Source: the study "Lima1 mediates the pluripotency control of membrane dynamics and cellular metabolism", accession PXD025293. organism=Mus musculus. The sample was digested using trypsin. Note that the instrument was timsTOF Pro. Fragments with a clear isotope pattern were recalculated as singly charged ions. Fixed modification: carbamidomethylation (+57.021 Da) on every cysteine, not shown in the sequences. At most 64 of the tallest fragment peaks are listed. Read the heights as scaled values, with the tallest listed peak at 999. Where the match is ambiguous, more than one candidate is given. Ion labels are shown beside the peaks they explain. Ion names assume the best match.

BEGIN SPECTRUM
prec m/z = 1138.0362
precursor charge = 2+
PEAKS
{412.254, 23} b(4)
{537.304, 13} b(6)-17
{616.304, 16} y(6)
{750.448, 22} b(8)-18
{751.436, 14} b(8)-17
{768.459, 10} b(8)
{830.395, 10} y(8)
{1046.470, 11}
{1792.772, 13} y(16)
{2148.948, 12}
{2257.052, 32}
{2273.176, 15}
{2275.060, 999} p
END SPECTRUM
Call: LANLAATICSWEDDVSHSSAK
Assignment confidence: 90%
Other candidates: none
Modifications: only the fixed ones
Chemical formula: C96H151N27O35S
Monoisotopic mass: 2274.0587 Da
Precursor error: -0.4 ppm
Explained intensity: 94%
Bond coverage: 5 of 20
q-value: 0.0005
Protein match: Anillin (Anln, Q8K298)
Species: Mus musculus